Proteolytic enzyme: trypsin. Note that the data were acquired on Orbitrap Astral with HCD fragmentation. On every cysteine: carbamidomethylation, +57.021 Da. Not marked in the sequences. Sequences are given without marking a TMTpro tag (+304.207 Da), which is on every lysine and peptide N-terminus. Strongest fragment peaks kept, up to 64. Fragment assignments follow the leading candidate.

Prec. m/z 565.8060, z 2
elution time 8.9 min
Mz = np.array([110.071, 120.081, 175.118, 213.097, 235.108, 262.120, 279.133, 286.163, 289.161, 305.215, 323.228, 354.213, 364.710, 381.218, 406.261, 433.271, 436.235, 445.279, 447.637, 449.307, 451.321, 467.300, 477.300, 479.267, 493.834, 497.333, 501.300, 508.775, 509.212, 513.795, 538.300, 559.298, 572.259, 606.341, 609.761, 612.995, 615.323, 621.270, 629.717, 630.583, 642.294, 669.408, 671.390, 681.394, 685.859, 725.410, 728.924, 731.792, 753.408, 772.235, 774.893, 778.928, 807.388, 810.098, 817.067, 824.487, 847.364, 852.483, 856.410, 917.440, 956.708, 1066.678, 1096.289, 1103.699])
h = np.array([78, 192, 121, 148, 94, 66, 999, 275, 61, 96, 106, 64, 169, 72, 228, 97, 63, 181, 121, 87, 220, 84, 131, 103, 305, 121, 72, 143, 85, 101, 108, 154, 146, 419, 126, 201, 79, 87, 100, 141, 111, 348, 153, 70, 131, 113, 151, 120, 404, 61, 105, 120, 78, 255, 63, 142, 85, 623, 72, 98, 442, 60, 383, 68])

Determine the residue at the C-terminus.
It is tyrosine (Y).

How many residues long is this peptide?
The peptide is 7 residues long.

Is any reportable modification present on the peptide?
The answer is no.

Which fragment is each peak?
  279.133 y2
  852.483 b5
  606.341 b3
  753.408 b4
  406.261 b1
  120.081 F immonium
  824.487 a5
  477.300 b2
  725.410 a4
  305.215 whole tag
  449.307 a2

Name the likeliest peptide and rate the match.
TAEFVPY
Confidence in the match: probable, 90%

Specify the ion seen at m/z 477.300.
For m/z 477.300, the assignment is b2: the first 2 residues (TA), charge 1+.

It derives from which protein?
MAGUK p55 subfamily member 2 (MPP2, Q14168), residues 482 to 488.